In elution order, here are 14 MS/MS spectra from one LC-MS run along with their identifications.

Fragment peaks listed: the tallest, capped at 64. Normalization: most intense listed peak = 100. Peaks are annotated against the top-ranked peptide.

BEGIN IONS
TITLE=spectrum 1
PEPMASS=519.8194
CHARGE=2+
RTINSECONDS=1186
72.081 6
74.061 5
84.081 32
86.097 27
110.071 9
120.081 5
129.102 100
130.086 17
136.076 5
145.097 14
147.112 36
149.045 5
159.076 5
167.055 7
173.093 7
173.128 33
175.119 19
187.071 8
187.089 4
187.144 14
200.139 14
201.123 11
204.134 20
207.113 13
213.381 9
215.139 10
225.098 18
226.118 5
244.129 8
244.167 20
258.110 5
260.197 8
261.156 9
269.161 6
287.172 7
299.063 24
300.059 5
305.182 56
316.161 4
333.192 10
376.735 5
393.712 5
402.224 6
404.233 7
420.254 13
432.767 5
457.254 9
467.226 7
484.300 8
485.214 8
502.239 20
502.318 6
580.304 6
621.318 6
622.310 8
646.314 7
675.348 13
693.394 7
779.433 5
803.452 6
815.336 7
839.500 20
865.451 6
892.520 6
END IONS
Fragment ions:
y1: 147.112
y2: 260.197
y4: 502.318
y6(2+): 376.735
y7: 839.500
y7(2+): 420.254
y8(2+): 484.300
b2: 200.139
b3: 287.172
b5(2+): 269.161
b7: 779.433
b8: 892.520
y1-H2O: 129.102
y1-NH3: 130.086
internal SHLE: 467.226
K-NH3 immonium: 84.081
L/I immonium: 86.097
H immonium: 110.071
Suggested sequence: AKSHLELLK (confident, 98%)
Calculated mass: 1037.6233 Da; Precursor mass error: +0.9 ppm

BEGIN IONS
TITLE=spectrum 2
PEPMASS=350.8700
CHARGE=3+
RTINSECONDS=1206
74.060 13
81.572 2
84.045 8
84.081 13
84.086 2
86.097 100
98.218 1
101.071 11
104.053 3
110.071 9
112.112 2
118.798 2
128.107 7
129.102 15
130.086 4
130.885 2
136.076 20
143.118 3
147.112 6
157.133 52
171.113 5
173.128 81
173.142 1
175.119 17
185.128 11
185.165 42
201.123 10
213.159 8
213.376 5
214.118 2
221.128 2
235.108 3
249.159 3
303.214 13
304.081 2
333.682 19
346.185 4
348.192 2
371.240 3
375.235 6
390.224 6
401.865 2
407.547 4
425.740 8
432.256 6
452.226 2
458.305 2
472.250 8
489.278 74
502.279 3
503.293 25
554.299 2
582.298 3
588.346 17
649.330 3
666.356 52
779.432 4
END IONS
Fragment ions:
y1: 175.119
y2: 303.214
y3: 432.256
y4: 503.293
y5: 666.356
y5(2+): 333.682
y6(2+): 390.224
y7(2+): 425.740
b2: 201.123
y5-NH3: 649.330
a1: 74.060
a2: 173.128
internal VA-CO: 143.118
internal AI-CO: 157.133
internal VA: 171.113
internal AI: 185.128
internal YA: 235.108
internal AIY: 348.192
E-H2O immonium: 84.045
K-NH3 immonium: 84.081
L/I immonium: 86.097
Y immonium: 136.076
Suggested sequence: TVAIYAEKR (confident, 99%)
Calculated mass: 1049.5869 Da; Precursor mass error: +1.2 ppm

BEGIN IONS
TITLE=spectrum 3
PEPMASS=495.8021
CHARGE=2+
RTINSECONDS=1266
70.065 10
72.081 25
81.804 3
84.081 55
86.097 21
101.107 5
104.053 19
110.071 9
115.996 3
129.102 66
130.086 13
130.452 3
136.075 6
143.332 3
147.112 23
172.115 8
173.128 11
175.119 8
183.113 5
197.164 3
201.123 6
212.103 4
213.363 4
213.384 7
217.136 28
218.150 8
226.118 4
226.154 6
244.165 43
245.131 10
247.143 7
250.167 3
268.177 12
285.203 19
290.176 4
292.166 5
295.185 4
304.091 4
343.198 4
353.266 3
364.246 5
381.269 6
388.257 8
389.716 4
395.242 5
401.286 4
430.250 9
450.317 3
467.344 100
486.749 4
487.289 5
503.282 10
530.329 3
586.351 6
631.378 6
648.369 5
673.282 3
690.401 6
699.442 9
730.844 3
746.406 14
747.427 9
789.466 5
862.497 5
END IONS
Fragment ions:
y1: 147.112
y2: 244.165
y6: 586.351
y7: 699.442
y8: 862.497
b2: 292.166
b6: 648.369
b7: 747.427
y1-H2O: 129.102
y1-NH3: 130.086
y2-H2O: 226.154
a1: 101.107
precursor-NH3(2+): 487.289
internal GSVV: 343.198
P immonium: 70.065
V immonium: 72.081
K-NH3 immonium: 84.081
L/I immonium: 86.097
Y immonium: 136.075
Suggested sequence: KYIGSVVPK (confident, 99%)
Calculated mass: 989.5910 Da; Precursor mass error: -1.3 ppm; Source protein: Iron-regulated ABC transporter membrane component SufB (SAMN05192540_1272, A0A1H4LEL1); Location: 168-176

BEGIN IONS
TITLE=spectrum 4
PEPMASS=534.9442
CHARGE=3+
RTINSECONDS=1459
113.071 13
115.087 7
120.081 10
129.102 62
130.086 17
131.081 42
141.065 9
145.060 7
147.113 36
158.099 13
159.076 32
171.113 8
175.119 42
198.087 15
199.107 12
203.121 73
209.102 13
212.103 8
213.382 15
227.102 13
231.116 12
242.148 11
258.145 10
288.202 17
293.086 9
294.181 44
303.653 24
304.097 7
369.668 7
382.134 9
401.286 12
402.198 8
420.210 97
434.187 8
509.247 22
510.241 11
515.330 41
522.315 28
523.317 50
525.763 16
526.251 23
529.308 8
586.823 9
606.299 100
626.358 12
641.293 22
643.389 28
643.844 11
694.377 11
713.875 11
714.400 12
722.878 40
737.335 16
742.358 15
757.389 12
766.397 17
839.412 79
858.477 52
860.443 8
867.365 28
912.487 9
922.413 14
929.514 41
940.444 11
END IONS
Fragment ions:
y1: 175.119
y2: 288.202
y3: 401.286
y4: 515.330
y5: 643.389
y8: 858.477
y9: 929.514
y10(2+): 529.308
y11(2+): 586.823
y12(2+): 643.844
y14(2+): 722.878
y15(2+): 766.397
b2: 159.076
y5-NH3: 626.358
y9-NH3: 912.487
y14-H2O(2+): 713.875
y15-H2O(2+): 757.389
b2-H2O: 141.065
b3-H2O: 198.087
a2: 131.081
Suggested sequence: ASGTNDKAGSAQNLLR (confident, 99%)
Calculated mass: 1601.8121 Da; Precursor mass error: -0.9 ppm

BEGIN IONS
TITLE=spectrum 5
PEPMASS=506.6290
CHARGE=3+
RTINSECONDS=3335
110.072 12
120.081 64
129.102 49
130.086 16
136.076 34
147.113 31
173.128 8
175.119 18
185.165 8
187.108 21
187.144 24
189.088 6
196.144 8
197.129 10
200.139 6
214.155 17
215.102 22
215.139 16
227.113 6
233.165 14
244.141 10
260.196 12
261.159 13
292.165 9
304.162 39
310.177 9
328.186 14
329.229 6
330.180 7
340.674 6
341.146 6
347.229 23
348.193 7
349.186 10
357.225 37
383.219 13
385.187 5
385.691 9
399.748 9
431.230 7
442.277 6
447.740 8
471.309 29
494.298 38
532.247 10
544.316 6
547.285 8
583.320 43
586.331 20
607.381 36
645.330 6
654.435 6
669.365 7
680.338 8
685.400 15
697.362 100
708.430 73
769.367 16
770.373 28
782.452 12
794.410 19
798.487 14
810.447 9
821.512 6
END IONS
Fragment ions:
y1: 147.113
y2: 260.196
y3: 347.229
y4: 494.298
y5: 607.381
y6: 708.430
y7: 821.512
b2: 244.141
b3: 357.225
b5: 583.320
b5(2+): 292.165
b6: 697.362
b6(2+): 349.186
b7: 810.447
b10(2+): 586.331
y1-H2O: 129.102
y1-NH3: 130.086
b2-NH3: 227.113
b6-NH3: 680.338
b6-NH3(2+): 340.674
b8-NH3(2+): 447.740
a3: 329.229
a6: 669.365
a7: 782.452
internal IT-CO: 187.144
internal IT-H2O: 197.129
internal IT: 215.139
internal LF-CO: 233.165
internal LF: 261.159
internal LFS-H2O: 330.180
internal PEN: 341.146
internal LFS: 348.193
F immonium: 120.081
Suggested sequence: SRLPENITLFSLK (confident, 99%)
Calculated mass: 1516.8613 Da; Precursor mass error: +2.5 ppm

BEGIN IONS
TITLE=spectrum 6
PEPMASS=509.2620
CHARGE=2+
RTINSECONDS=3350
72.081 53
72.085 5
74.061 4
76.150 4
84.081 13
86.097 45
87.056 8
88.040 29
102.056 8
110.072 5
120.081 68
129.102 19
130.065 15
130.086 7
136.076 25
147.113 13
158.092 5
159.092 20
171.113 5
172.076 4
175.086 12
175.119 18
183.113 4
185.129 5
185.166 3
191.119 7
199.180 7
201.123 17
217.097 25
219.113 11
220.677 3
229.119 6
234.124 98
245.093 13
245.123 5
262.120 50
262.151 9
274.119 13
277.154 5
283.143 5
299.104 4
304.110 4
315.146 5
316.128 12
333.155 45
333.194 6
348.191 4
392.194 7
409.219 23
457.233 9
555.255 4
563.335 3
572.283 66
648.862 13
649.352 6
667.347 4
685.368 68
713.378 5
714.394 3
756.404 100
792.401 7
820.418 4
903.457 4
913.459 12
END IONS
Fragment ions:
y1: 175.119
y2: 262.151
y3: 409.219
y4: 572.283
y5: 685.368
y6: 756.404
b2: 262.120
b3: 333.155
y1-NH3: 158.092
y2-NH3: 245.123
y3-NH3: 392.194
y4-NH3: 555.255
b2-NH3: 245.093
b3-H2O: 315.146
b3-NH3: 316.128
a1: 87.056
a2: 234.124
internal AL: 185.129
internal FA-CO: 191.119
internal FA: 219.113
internal LY: 277.154
internal ALY: 348.191
L/I immonium: 86.097
F immonium: 120.081
Y immonium: 136.076
Suggested sequence: NFALYFSR (confident, 99%)
Calculated mass: 1016.5080 Da; Precursor mass error: +1.5 ppm; Source protein: 3-deoxy-manno-octulosonate cytidylyltransferase (kdsB, A0A223V7R4); Location: 151-158

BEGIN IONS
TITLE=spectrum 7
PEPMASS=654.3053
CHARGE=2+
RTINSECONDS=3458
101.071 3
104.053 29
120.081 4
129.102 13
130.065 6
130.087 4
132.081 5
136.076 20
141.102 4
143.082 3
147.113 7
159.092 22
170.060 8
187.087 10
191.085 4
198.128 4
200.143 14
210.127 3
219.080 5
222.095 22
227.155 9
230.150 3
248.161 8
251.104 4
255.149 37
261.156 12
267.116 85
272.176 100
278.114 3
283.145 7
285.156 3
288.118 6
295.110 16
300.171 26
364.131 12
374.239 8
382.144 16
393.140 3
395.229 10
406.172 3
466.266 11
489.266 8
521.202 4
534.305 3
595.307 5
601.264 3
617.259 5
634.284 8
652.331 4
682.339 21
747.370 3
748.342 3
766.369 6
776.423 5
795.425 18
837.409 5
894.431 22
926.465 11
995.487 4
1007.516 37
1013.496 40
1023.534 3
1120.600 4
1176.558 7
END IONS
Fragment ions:
y1: 147.113
y2: 248.161
y3: 395.229
y4: 466.266
y5: 595.307
y6: 682.339
y7: 795.425
y8: 926.465
y9: 1013.496
y10: 1176.558
b2: 295.110
b3: 382.144
y1-H2O: 129.102
y1-NH3: 130.087
y2-H2O: 230.150
y9-H2O: 995.487
b3-H2O: 364.131
a2: 267.116
internal SM-CO: 191.085
internal SM: 219.080
internal YS: 251.104
internal SEA: 288.118
M immonium: 104.053
F immonium: 120.081
Y immonium: 136.076
Suggested sequence: MYSMLSEAFTK (confident, 99%)
Calculated mass: 1306.5937 Da; Precursor mass error: +1.8 ppm
Further peaks fit a co-eluting peptide: WILGANYDINK [z=2] - y2 261.156, b2 300.171, y3 374.239, y4 489.266, y5 652.331, y6 766.369, y7 837.409, y8 894.431, y9 1007.516, y10 1120.600

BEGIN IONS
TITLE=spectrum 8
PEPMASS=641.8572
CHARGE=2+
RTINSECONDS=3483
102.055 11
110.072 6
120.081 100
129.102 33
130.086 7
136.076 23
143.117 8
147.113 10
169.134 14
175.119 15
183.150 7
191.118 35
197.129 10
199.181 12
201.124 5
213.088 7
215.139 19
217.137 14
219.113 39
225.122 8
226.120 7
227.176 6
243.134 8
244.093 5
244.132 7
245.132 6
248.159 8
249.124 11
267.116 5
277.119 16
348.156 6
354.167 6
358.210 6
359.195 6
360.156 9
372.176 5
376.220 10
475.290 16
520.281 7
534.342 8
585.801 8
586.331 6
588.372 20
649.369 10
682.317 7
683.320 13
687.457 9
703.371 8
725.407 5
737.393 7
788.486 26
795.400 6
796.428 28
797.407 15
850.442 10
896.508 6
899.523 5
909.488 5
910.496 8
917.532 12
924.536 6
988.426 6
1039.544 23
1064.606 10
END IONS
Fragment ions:
y1: 147.113
y2: 248.159
y3: 376.220
y4: 475.290
y5: 588.372
y7: 788.486
y8: 917.532
y9: 1064.606
b2: 219.113
y1-H2O: 129.102
y1-NH3: 130.086
y3-H2O: 358.210
y3-NH3: 359.195
y8-H2O: 899.523
a2: 191.118
internal AFE: 348.156
E immonium: 102.055
F immonium: 120.081
Suggested sequence: FAFETVIVQTK (confident, 99%)
Calculated mass: 1281.6969 Da; Precursor mass error: +2.3 ppm

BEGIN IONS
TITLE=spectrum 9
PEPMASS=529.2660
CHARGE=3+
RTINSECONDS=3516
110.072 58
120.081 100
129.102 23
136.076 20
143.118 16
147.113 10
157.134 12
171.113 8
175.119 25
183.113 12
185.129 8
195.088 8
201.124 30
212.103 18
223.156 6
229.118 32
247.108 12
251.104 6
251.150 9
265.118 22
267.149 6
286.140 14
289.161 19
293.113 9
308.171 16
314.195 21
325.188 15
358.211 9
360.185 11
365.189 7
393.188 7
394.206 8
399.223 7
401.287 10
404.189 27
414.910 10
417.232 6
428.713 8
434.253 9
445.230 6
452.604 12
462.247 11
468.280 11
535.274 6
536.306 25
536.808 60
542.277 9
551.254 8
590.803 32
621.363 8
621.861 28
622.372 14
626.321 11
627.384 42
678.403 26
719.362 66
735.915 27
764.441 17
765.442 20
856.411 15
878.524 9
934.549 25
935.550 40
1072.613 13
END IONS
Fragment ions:
y1: 175.119
y5: 719.362
y5(2+): 360.185
y6(2+): 428.713
y8(2+): 542.277
y9(2+): 590.803
y9(3+): 394.206
b2: 293.113
a2: 265.118
internal IPN: 325.188
internal PNLH: 462.247
H immonium: 110.072
F immonium: 120.081
Y immonium: 136.076
Suggested sequence: EYIPNLHPFNWR (probable, 90%)
Calculated mass: 1584.7837 Da; Precursor mass error: -4.8 ppm

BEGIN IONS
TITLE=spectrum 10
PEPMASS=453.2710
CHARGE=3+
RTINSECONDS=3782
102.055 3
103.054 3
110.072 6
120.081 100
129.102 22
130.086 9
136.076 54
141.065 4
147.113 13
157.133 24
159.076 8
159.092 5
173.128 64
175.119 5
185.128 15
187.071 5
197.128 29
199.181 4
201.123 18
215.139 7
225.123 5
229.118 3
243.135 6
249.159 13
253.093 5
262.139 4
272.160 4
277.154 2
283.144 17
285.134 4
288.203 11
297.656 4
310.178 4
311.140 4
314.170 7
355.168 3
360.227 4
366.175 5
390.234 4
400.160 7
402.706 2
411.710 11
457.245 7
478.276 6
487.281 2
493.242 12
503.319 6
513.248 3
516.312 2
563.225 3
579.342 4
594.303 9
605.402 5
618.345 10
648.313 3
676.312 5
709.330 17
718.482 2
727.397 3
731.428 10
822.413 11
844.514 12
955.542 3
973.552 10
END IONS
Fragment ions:
y1: 147.113
y2: 262.139
y3: 390.234
y4: 503.319
y5: 618.345
y6: 731.428
y7: 844.514
y8: 973.552
y8(2+): 487.281
y10(2+): 579.342
b2: 201.123
b3: 272.160
y1-H2O: 129.102
y1-NH3: 130.086
y8-H2O: 955.542
y8-H2O(2+): 478.276
a2: 173.128
internal ALE: 314.170
E immonium: 102.055
Suggested sequence: SLALELLDLKDK (confident, 99%)
Calculated mass: 1356.7864 Da; Precursor mass error: +3.5 ppm; Source protein: Phosphoserine aminotransferase (serC, A0ABY0UED4); Location: 54-65

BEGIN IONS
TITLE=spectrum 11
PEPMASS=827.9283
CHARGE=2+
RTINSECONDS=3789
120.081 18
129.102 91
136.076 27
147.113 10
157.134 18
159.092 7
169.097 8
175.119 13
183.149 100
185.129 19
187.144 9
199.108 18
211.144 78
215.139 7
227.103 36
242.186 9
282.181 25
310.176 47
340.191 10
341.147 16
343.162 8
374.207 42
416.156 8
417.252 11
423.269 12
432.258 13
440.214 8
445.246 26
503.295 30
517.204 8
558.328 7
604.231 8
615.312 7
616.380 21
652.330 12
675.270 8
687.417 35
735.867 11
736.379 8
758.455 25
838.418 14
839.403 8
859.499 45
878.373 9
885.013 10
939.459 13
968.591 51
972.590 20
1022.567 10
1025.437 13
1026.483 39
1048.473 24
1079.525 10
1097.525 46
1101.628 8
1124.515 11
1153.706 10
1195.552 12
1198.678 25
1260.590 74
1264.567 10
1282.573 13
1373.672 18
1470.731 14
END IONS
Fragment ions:
y2: 310.176
y5: 652.330
y7: 939.459
y8: 1026.483
y9: 1097.525
y10: 1260.590
y11: 1373.672
y12: 1470.731
y12(2+): 735.867
b2: 185.129
b3: 282.181
b5: 558.328
y9-H2O: 1079.525
a2: 157.134
internal NDI: 343.162
internal PLY: 374.207
internal WND: 416.156
internal APLY: 445.246
internal TWND: 517.204
Y immonium: 136.076
W immonium: 159.092
Suggested sequence: IAPLYASTWNDIKY (confident, 99%)
Calculated mass: 1653.8403 Da; Precursor mass error: +1.1 ppm
Further peaks fit a co-eluting peptide: ADGNPNTHAFVASPEITAAIAISGR [z=3] - y1 175.119, y4 432.258, y5 503.295, y6 616.380, y7 687.417, y8 758.455, y9 859.499, b9 878.373, y10 972.590, b10 1025.437, y11 1101.628, b11 1124.515, b12 1195.552, y12 1198.678, b13 1282.573

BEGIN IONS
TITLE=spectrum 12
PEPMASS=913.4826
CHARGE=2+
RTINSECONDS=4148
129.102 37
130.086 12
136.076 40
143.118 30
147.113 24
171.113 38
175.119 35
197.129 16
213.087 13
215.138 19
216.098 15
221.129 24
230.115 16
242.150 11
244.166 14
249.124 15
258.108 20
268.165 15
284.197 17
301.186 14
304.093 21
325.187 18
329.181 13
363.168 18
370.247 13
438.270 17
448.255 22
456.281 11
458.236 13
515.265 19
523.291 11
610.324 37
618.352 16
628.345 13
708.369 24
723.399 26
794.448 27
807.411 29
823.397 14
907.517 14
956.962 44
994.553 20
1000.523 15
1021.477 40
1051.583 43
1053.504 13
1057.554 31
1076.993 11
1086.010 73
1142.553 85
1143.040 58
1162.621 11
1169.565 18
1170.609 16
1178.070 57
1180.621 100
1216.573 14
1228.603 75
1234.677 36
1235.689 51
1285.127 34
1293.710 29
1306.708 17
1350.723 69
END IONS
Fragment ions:
y1: 147.113
y4: 523.291
y5: 610.324
y6: 723.399
y7: 794.448
y8: 907.517
y9: 994.553
y10: 1051.583
y11: 1180.621
y12: 1293.710
y13: 1350.723
b2: 249.124
b4: 363.168
y1-H2O: 129.102
y1-NH3: 130.086
y11-H2O: 1162.621
b5-H2O: 458.236
b6-H2O: 515.265
b7-H2O: 628.345
a2: 221.129
internal TGG: 216.098
internal LGL: 284.197
internal TGGL: 329.181
Y immonium: 136.076
Suggested sequence: FTGGLGLEGSLALSNYVK (probable, 90%)
Calculated mass: 1824.9622 Da; Precursor mass error: -6.3 ppm

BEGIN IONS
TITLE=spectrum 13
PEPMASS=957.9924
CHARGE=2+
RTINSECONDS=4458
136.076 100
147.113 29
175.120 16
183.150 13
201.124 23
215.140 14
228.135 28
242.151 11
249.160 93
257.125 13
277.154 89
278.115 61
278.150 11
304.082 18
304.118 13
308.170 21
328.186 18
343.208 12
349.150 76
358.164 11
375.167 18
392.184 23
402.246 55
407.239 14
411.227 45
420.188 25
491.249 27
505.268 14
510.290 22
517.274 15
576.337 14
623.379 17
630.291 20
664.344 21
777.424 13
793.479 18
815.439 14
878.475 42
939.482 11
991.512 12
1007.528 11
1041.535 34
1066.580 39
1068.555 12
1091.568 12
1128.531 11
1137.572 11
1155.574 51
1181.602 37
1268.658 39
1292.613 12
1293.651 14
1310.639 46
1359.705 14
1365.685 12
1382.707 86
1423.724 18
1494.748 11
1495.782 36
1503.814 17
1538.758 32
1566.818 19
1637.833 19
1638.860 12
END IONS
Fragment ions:
y1: 175.120
y4: 402.246
y5: 517.274
y6: 664.344
y7: 777.424
y8: 878.475
y9: 1041.535
y10: 1155.574
y11: 1268.658
y12: 1382.707
y13: 1495.782
y14: 1566.818
y15: 1637.833
b2: 278.115
b3: 349.150
b4: 420.188
y10-H2O: 1137.572
y12-NH3: 1365.685
b6-NH3: 630.291
internal TL: 215.140
internal IN: 228.135
internal NAA: 257.125
Y immonium: 136.076
Suggested sequence: YNAAINLNYTLFDGLGR (confident, 99%)
Calculated mass: 1913.9636 Da; Precursor mass error: +3.5 ppm
Further peaks fit a co-eluting peptide: YLVDLEDGSEGLLVTYK [z=2] - y1 147.113, b2 277.154, y3 411.227, b4 491.249, y4 510.290, y5 623.379, y7 793.479, y10 1066.580, y11 1181.602, y12 1310.639, y13 1423.724, y14 1538.758

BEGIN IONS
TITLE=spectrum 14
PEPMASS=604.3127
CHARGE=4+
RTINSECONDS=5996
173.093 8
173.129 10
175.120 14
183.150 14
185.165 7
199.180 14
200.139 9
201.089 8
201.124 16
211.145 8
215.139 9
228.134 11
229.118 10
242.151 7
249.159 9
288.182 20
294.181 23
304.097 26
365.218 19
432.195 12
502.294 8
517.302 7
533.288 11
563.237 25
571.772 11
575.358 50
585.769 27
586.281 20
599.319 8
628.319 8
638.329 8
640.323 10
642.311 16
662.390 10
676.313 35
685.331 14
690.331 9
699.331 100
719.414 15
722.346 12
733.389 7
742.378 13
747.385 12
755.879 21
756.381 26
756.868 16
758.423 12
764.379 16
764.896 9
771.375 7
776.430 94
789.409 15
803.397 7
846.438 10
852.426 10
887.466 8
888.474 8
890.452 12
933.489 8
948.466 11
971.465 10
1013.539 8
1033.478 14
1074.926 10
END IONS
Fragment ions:
y2: 294.181
y3: 365.218
y5: 575.358
y5(2+): 288.182
y6: 662.390
y7: 719.414
y8: 776.430
b4: 432.195
b5: 563.237
b6: 676.313
b7: 789.409
b9: 1033.478
b10(2+): 585.769
b11(2+): 642.311
b12(2+): 699.331
b13(2+): 755.879
y8-H2O: 758.423
y9-NH3: 887.466
b7-H2O: 771.375
b12-H2O(2+): 690.331
internal PL-CO: 183.150
internal IN-CO: 200.139
internal PL: 211.145
internal IN: 228.134
internal LQ: 242.151
internal GDM: 304.097
b13(2+) 13C: 756.381
y9-NH3 13C: 888.474
Suggested sequence: KGDMMLIEDHINLQGGSPLAFK (confident, 99%)
Calculated mass: 2413.2134 Da; Precursor mass error: +3.4 ppm

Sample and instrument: The biological source of the sample is Maribacter sp. MAR_2009_72. Sample details: strain: MAR_2009_72 (DSM 29384); material: cells; medium: HaHa_100V with 0.3 g/L casamino acids; treatment: galactose; dose: 2 g/L; time: harvest at OD600 0.25. Peptides were generated by digestion with trypsin. Instrument = Q Exactive HF; fragmentation = HCD.